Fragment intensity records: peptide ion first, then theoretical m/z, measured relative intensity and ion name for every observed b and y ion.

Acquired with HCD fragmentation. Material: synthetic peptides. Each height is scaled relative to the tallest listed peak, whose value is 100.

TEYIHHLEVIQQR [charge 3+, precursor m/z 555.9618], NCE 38
'175.12' '100' = y1
'231.10' '57' = b2
'303.18' '11' = y2
'394.16' '8' = b3
'431.24' '33' = y3
'511.79' '46' = y8 2+
'544.32' '39' = y4
'580.32' '32' = y9 2+
'643.39' '40' = y5
'718.39' '15' = y11 2+
'772.43' '88' = y6
'885.52' '95' = y7
'1022.57' '54' = y8

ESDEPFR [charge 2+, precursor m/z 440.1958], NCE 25
'175.12' '10' = y1
'217.08' '6' = b2
'274.64' '1' = y4 2+
'322.19' '7' = y2
'332.11' '2' = b3
'332.16' '1' = y5 2+
'375.67' '1' = y6 2+
'419.24' '100' = y3
'461.15' '1' = b4
'548.28' '10' = y4
'663.31' '15' = y5
'750.34' '5' = y6

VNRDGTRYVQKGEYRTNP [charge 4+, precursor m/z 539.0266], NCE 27
'116.07' '36' = y1
'397.21' '2' = b10 3+
'400.21' '6' = b7 2+
'418.70' '5' = y7 2+
'458.91' '10' = b12 3+
'481.74' '4' = b8 2+
'482.75' '6' = y8 2+
'485.25' '39' = b4
'487.26' '3' = y4
'501.93' '23' = b13 3+
'531.28' '23' = b9 2+
'556.95' '68' = y14 3+
'595.30' '50' = y15 3+
'595.31' '50' = b10 2+
'596.31' '9' = y10 2+
'608.32' '4' = b15 3+
'642.00' '6' = b16 3+
'650.33' '18' = y5
'659.35' '42' = b11 2+
'680.01' '100' = b17 3+
'779.37' '8' = y6
'836.39' '25' = y7
'964.48' '4' = y8

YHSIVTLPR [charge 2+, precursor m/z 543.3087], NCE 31
'175.12' '2' = y1
'272.17' '3' = y2
'301.13' '66' = b2
'385.26' '1' = y3
'388.16' '10' = b3
'461.78' '29' = y8 2+
'486.30' '7' = y4
'501.25' '1' = b4
'585.37' '13' = y5
'600.31' '1' = b5
'698.46' '20' = y6
'785.49' '100' = y7
'922.55' '1' = y8

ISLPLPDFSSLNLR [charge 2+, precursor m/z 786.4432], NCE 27
'175.12' '1' = y1
'201.12' '6' = b2
'288.20' '1' = y2
'314.21' '2' = b3
'402.25' '1' = y3
'411.26' '7' = b4
'515.33' '1' = y4
'524.34' '4' = b5
'524.77' '54' = y9 2+
'581.32' '5' = y10 2+
'602.36' '2' = y5
'629.84' '44' = y11 2+
'686.39' '27' = y12 2+
'689.39' '5' = y6
'836.46' '9' = y7
'951.49' '4' = y8
'1048.54' '100' = y9
'1161.63' '7' = y10
'1258.68' '49' = y11
'1371.76' '1' = y12
'1458.80' '1' = y13

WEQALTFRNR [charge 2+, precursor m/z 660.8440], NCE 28
'175.12' '21' = y1
'289.16' '7' = y2
'316.13' '20' = b2
'403.74' '2' = y6 2+
'439.25' '7' = y7 2+
'444.19' '10' = b3
'445.26' '3' = y3
'503.28' '100' = y8 2+
'515.22' '12' = b4
'567.80' '11' = y9 2+
'592.33' '4' = y4
'628.31' '4' = b5
'693.38' '10' = y5
'806.46' '6' = y6
'877.50' '9' = y7
'1005.56' '5' = y8
'1032.53' '8' = b8
'1134.60' '3' = y9
'1146.57' '15' = b9

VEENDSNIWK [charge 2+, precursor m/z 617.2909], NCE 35
'147.11' '58' = y1
'229.12' '100' = b2
'333.19' '75' = y2
'358.16' '11' = b3
'446.28' '15' = y3
'560.32' '11' = y4
'647.35' '31' = y5
'762.38' '29' = y6
'876.42' '29' = y7
'1005.46' '50' = y8
'1134.51' '19' = y9

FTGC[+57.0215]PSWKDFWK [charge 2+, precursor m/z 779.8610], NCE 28
'147.11' '15' = y1
'249.12' '21' = b2
'306.14' '5' = b3
'333.19' '13' = y2
'466.18' '24' = b4
'480.26' '15' = y3
'498.75' '1' = y7 2+
'540.23' '1' = b9 2+
'547.28' '18' = y8 2+
'563.23' '1' = b5
'595.29' '11' = y4
'613.77' '2' = b10 2+
'627.29' '17' = y9 2+
'650.26' '2' = b6
'655.80' '40' = y10 2+
'706.33' '33' = y11 2+
'723.38' '10' = y5
'836.34' '3' = b7
'909.46' '8' = y6
'964.43' '2' = b8
'996.49' '7' = y7
'1079.46' '12' = b9
'1093.55' '100' = y8
'1226.53' '10' = b10
'1253.58' '3' = y9
'1310.60' '23' = y10
'1411.65' '2' = y11
'1412.61' '9' = b11

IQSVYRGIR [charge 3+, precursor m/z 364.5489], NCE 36
'175.12' '100' = y1
'242.15' '6' = b2
'251.17' '6' = y4 2+
'288.20' '6' = y2
'332.70' '19' = y5 2+
'345.22' '61' = y3
'382.23' '11' = y6 2+
'425.75' '80' = y7 2+
'489.78' '44' = y8 2+
'664.39' '7' = y5
'804.44' '6' = b7
'850.49' '2' = y7

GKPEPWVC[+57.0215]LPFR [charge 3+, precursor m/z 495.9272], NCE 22
'175.12' '3' = y1
'186.12' '18' = b2
'210.12' '13' = y3 2+
'266.67' '4' = y4 2+
'283.18' '1' = b3
'322.19' '2' = y2
'346.68' '22' = y5 2+
'348.18' '12' = b6 2+
'396.22' '10' = y6 2+
'397.71' '14' = b7 2+
'412.22' '7' = b4
'419.24' '100' = y3
'477.73' '17' = b8 2+
'509.27' '4' = b5
'532.32' '37' = y4
'534.27' '11' = b9 2+
'537.78' '13' = y8 2+
'650.83' '10' = y10 2+
'656.33' '1' = b11 2+
'692.35' '95' = y5
'695.35' '44' = b6
'791.42' '15' = y6
'794.42' '18' = b7
'954.45' '9' = b8
'977.50' '1' = y7
'1067.53' '3' = b9
'1074.56' '2' = y8